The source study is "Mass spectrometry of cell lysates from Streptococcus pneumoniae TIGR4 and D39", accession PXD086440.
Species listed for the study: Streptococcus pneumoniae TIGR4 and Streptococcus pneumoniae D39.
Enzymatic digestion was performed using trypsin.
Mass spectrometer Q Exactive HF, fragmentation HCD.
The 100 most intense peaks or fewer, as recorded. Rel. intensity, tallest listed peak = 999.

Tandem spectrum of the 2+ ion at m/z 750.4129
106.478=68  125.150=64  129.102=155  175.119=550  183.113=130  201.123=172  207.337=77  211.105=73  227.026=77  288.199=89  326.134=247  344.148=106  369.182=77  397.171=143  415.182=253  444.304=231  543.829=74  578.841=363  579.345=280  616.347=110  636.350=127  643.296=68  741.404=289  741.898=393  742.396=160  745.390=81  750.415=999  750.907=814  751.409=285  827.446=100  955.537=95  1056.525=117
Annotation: 175.119 is y1, 444.304 is y3, 616.347 is y5, 745.390 is y6, 578.841 is y10²⁺, 636.350 is y11²⁺, 344.148 is b3, 415.182 is b4, 1056.525 is b10, 827.446 is y7-NH3, 955.537 is y8-NH3, 211.105 is b2-H2O, 326.134 is b3-H2O, 397.171 is b4-H2O, 201.123 is a2, 741.404 is prec-H2O²⁺, 741.898 is prec-NH3²⁺, 750.415 is prec²⁺, 579.345 is y10²⁺ isotope, 742.396 is prec-NH3²⁺ isotope
Candidate peptides:
1. EVDAIKVEGDLRR, 0.99
Molecular formula: C63H110N20O22; Theoretical neutral mass: 1498.8104 Da; Share of listed intensity explained: 71%; Cleavages seen: 7 of 12; Taxon: Streptococcus pneumoniae; Observed mass: 1498.811 Da; Order taken from the database: E1-V2, I5-V7, G9-D10, L11-R12